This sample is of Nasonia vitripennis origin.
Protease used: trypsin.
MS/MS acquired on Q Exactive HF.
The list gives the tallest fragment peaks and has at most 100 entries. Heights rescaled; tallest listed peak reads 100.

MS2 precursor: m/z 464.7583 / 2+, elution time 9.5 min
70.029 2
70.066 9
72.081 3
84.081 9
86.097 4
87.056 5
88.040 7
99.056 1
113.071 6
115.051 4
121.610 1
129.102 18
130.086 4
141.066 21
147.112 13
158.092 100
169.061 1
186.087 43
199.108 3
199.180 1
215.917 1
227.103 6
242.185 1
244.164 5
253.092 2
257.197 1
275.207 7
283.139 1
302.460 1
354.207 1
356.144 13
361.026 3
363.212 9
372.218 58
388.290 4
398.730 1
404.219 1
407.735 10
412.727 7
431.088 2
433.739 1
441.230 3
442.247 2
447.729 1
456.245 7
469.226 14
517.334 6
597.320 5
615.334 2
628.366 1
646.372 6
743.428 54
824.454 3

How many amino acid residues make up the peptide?
The peptide is 8 residues long.

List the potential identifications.
NAPEEIKK
Est. probability: 99%

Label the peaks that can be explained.
y_1 at 147.112 | y_2 at 275.207 | y_3 at 388.290 | y_4 at 517.334 | y_5 at 646.372 | y_6 at 743.428 | y_6++ at 372.218 | y_7++ at 407.735 | b_2 at 186.087 | b_3 at 283.139 | y_1-H2O at 129.102 | y_1-NH3 at 130.086 | y_2-H2O at 257.197 | y_5-H2O at 628.366 | y_6-H2O++ at 363.212 | y_7-H2O++ at 398.730 | b_2-NH3 at 169.061 | a_1 at 87.056 | a_2 at 158.092 | precursor-NH3++ at 456.245 | int PE-CO at 199.108 | int PE at 227.103 | int IK at 242.185 | int PEE at 356.144 | int PEEI at 469.226 | int PEEIK at 597.320 | imm P at 70.066 | imm K-NH3 at 84.081 | imm L/I at 86.097

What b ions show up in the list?
b2 and b3.

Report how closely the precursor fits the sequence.
With a calculated m/z of 464.7585, the error comes to -0.5 ppm.